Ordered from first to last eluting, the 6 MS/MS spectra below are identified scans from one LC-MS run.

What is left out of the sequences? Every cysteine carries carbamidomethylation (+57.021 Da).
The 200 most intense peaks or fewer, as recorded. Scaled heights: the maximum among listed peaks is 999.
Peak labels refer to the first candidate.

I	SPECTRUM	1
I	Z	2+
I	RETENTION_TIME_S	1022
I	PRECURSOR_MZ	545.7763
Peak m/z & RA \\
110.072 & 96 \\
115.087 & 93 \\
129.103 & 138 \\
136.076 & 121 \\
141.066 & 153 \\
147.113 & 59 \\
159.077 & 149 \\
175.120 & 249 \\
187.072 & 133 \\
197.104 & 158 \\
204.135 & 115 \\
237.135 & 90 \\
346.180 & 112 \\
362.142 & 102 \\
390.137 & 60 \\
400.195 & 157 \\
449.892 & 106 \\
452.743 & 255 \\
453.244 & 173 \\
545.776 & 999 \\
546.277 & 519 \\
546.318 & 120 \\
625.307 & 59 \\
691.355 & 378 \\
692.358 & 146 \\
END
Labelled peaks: y1 +R at 175.120; y5 at 691.355; y5²⁺ at 346.180; y7²⁺ +GR at 452.743; b2 +GE at 187.072; b4 +GR at 400.195; b6 +PQ at 625.307; a2 at 159.077; precursor²⁺ at 545.776; imm(Y) at 136.076; y7²⁺ iso1 at 453.244; precursor²⁺ iso1 at 546.277; y5 iso1 at 692.358
Match: GEGRPQYQR
Estimated probability: 95%
Elemental formula: C45H71N17O15
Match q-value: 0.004

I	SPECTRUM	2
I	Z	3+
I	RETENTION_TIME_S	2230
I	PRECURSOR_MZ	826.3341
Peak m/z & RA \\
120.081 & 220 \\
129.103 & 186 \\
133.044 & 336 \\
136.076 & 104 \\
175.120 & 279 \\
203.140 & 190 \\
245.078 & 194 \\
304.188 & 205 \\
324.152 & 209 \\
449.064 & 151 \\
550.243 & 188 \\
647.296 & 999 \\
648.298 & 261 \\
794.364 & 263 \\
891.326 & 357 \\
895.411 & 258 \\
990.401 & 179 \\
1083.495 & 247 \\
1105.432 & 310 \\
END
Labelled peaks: y1 +R at 175.120; y4 +CSQ at 550.243; y5 +P at 647.296; y5²⁺ at 324.152; y6 +F at 794.364; y7 +T at 895.411; y9 +ST at 1083.495; b8 at 891.326; b9 +V at 990.401; b10 +D at 1105.432; DE internal at 245.078; imm(F) at 120.081; imm(C(cam)) at 133.044; y5 iso1 at 648.298
Match: DDGRTCADVDECSTTFPCSQR
Estimated probability: 90%
Elemental formula: C95H149N31O41S3
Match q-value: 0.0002

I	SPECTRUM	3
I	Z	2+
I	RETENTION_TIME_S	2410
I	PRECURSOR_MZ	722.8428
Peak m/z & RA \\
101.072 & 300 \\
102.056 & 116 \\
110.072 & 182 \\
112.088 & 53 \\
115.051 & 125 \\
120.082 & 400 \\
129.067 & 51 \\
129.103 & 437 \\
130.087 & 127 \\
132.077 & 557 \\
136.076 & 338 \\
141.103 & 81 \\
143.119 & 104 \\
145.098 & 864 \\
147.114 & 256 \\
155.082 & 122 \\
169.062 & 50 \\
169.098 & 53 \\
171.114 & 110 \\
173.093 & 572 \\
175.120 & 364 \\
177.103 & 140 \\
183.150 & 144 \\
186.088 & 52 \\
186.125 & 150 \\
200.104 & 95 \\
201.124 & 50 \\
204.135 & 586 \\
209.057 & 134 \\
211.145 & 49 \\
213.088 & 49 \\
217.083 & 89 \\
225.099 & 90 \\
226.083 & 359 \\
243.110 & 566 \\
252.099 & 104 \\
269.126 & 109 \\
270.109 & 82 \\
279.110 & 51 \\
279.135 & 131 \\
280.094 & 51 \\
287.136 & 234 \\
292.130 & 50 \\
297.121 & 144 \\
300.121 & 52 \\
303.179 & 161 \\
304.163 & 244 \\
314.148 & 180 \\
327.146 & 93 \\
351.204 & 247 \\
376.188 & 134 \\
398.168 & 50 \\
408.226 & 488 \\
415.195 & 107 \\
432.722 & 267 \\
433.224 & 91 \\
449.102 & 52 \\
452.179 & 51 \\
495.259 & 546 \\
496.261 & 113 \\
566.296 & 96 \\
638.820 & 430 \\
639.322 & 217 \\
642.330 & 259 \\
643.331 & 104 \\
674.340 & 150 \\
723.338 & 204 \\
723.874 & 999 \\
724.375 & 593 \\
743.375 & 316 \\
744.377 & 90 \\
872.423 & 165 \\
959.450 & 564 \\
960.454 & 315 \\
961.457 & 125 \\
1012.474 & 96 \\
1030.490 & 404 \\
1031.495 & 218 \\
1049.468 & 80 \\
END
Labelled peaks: y1 +K at 147.114; y2 +G at 204.135; y3 +F at 351.204; y4 +G at 408.226; y5 +S at 495.259; y6 +F at 642.330; y7 +T at 743.375; y8 +E at 872.423; y9 +S at 959.450; y10 +A at 1030.490; b2 +TA at 173.093; b3 +N at 287.136; b4 +Q at 415.195; y1-H2O at 129.103; y1-NH3 at 130.087; y2-H2O at 186.125; y10-H2O at 1012.474; b2-H2O at 155.082; b3-H2O at 269.126; b3-NH3 at 270.109; b4-NH3 at 398.168; a2 at 145.098; AN internal at 186.088; QA internal at 200.104; SE internal at 217.083; NQ internal at 243.110; FSG internal at 292.130; ANQ internal at 314.148; imm(Q) at 101.072; imm(E) at 102.056; imm(F) at 120.082; y5 iso1 at 496.261; y6 iso1 at 643.331; y7 iso1 at 744.377; y9 iso1 at 960.454; y9 iso2 at 961.457; y10 iso1 at 1031.495
Match: TANQASETFSGFGK
Estimated probability: 99%
Elemental formula: C62H93N17O23
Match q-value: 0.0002

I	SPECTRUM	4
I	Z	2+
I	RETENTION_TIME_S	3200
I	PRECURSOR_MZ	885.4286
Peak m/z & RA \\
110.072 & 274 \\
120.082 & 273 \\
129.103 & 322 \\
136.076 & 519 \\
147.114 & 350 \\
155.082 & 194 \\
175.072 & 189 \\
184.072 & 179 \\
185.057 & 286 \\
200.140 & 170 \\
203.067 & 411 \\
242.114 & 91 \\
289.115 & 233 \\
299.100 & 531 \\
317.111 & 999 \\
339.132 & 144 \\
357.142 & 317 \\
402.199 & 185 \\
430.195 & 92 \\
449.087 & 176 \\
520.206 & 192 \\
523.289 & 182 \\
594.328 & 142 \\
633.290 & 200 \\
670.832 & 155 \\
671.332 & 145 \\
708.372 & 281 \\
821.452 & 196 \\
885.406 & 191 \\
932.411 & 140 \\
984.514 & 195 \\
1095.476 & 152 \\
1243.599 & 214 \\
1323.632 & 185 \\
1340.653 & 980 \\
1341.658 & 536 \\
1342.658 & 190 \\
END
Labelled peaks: y1 +K at 147.114; y4 +NYV at 523.289; y5 +A at 594.328; y6 +N at 708.372; y7 +I at 821.452; y8 +Y at 984.514; y11 +GSD at 1243.599; y12 +P at 1340.653; y12²⁺ at 670.832; b2 +DS at 203.067; b3 +N at 317.111; b4 +I at 430.195; y1-H2O at 129.103; y12-NH3 at 1323.632; b2-H2O at 185.057; b3-H2O at 299.100; a2 at 175.072; a3 at 289.115; a4 at 402.199; PG internal at 155.082; PGS internal at 242.114; PGSD internal at 357.142; PGSDY internal at 520.206; PGSDYI internal at 633.290; imm(Y) at 136.076; y12²⁺ iso1 at 671.332; y12 iso1 at 1341.658; y12 iso2 at 1342.658
Match: DSNIPGSDYINANYVK
Estimated probability: 99%
Elemental formula: C77H116N20O28
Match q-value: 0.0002

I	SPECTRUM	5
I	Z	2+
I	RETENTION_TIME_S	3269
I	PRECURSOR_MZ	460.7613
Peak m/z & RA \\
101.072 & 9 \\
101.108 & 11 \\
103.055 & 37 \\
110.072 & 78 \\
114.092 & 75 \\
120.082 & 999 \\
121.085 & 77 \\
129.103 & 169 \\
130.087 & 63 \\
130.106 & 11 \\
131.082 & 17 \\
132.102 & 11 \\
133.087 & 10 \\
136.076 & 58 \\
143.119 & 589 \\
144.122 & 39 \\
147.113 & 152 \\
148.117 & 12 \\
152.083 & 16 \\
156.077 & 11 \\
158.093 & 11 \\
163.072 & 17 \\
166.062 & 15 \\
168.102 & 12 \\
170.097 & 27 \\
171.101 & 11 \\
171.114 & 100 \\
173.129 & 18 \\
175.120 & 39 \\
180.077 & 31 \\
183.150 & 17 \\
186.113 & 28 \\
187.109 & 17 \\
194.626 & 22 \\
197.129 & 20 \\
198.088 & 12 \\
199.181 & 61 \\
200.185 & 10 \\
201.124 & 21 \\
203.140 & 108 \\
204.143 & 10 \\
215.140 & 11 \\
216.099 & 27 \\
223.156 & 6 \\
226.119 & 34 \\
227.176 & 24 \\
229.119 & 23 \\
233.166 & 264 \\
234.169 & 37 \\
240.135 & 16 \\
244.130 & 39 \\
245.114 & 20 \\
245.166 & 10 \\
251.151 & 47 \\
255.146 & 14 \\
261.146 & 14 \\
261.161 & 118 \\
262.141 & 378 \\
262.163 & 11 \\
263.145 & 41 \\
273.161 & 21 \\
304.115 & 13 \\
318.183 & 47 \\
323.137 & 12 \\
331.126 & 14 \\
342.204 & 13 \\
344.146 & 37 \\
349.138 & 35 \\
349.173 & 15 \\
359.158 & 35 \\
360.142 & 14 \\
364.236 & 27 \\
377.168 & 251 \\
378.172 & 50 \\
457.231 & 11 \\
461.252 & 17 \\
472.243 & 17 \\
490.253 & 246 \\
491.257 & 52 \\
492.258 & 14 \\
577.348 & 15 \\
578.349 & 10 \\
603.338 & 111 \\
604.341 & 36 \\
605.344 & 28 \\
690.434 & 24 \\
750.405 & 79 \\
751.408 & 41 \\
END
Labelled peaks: y1 +K at 147.113; y2 +D at 262.141; y3 +D at 377.168; y4 +I at 490.253; y5 +I at 603.338; y6 +F at 750.405; b2 +GL at 171.114; b3 +F at 318.183; y1-H2O at 129.103; y1-NH3 at 130.087; y2-H2O at 244.130; y2-NH3 at 245.114; y3-H2O at 359.158; y3-NH3 at 360.142; y4-H2O at 472.243; a2 at 143.119; II-CO internal at 199.181; ID-CO internal at 201.124; II internal at 227.176; ID internal at 229.119; LF-CO internal at 233.166; LF internal at 261.161; IID internal at 342.204; IDD internal at 344.146; IIDD internal at 457.231; imm(K) at 101.108; imm(F) at 120.082; imm(F) iso1 at 121.085; y1-H2O iso1 at 130.106; a2 iso1 at 144.122; y1 iso1 at 148.117; II-CO internal iso1 at 200.185; LF-CO internal iso1 at 234.169; LF internal iso1 at 262.163; y2 iso1 at 263.145; y3 iso1 at 378.172; y4 iso1 at 491.257; y4 iso2 at 492.258; y5 iso1 at 604.341; y5 iso2 at 605.344; y6 iso1 at 751.408
Match: GLFIIDDK
Estimated probability: 99%
Elemental formula: C43H69N9O13
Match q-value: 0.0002

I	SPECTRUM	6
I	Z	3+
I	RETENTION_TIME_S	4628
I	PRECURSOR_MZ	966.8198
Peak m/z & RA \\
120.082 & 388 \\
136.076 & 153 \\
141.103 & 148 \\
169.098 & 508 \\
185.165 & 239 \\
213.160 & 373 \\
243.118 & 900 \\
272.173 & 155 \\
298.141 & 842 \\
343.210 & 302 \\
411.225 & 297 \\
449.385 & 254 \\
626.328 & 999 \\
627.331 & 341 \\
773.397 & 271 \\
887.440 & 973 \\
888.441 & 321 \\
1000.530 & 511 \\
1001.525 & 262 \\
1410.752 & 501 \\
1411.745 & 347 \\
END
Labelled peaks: y2 +PR at 272.173; y3 +A at 343.210; y6 +PGE at 626.328; y7 +F at 773.397; y8 +N at 887.440; y9 +I at 1000.530; y13 at 1410.752; b2 +VL at 213.160; a2 at 185.165; PA-CO internal at 141.103; PA internal at 169.098; PAE internal at 298.141; PAEL internal at 411.225; imm(F) at 120.082; y6 iso1 at 627.331; y8 iso1 at 888.441; y9 iso1 at 1001.525; y13 iso1 at 1411.745
Match: VLETQDLDGDGLMTPAELINFPGEAPR
Estimated probability: 90%
Elemental formula: C126H200N32O44S
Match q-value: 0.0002

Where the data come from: The biological material was derived from Equus caballus. Synovial fluid from horses with varying osteoarthritis severity was analysed by label-free proteomics, both native and after ProteoMiner depletion. The study aims to find protein markers that stratify osteoarthritis severity. The sample: material: synovial fluid; extract: ProteoMiner depleted. Protein digestion was performed with trypsin. These spectra were measured on Q Exactive.